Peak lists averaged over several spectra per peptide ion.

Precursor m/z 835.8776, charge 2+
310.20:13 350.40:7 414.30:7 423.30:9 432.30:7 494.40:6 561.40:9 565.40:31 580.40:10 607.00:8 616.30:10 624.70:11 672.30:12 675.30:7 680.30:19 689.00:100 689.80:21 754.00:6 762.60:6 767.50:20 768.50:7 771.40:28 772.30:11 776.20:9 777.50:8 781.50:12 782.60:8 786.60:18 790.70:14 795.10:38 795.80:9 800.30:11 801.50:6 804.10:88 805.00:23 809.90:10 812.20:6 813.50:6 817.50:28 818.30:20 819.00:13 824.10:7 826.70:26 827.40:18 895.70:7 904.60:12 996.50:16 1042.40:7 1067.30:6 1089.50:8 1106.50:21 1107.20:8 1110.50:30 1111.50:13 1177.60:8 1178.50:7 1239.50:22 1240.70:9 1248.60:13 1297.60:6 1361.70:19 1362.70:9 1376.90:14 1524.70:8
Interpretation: M[Oxidation]FHENTQSDAALYK
How sure: 0.99
Modifications: oxidation on M1
Elemental formula: C72H107N19O25S
Monoisotopic mass: 1669.7406 Da
Explained intensity: 47%
Source protein: C-1-tetrahydrofolate synthase, cytoplasmic (SPBC839.16, Q8WZJ7)
Taxon: Schizosaccharomyces pombe
Order taken from the database: none
Assignments:
m/z 310.20: y2
m/z 414.30: b3-H2O
m/z 423.30: y3
m/z 432.30: b3
m/z 494.40: y4
m/z 561.40: b4
m/z 565.40: y5
m/z 675.30: b5
m/z 680.30: y6
m/z 689.00: y12²⁺
m/z 762.60: y13²⁺
m/z 767.50: y7
m/z 768.50: y7+i
m/z 776.20: b6
m/z 895.70: y8
m/z 904.60: b7
m/z 996.50: y9
m/z 1089.50: b9-NH3
m/z 1106.50: b9
m/z 1110.50: y10
m/z 1111.50: y10+i
m/z 1177.60: b10
m/z 1178.50: b10+i
m/z 1239.50: y11
m/z 1240.70: y11+i
m/z 1248.60: b11
m/z 1361.70: b12
m/z 1362.70: b12+i
m/z 1376.90: y12
m/z 1524.70: b13

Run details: Taxonomy: Schizosaccharomyces pombe. Fragmentation was carried out by CID. Fragments were measured at unit resolution, so match them within 0.5 m/z.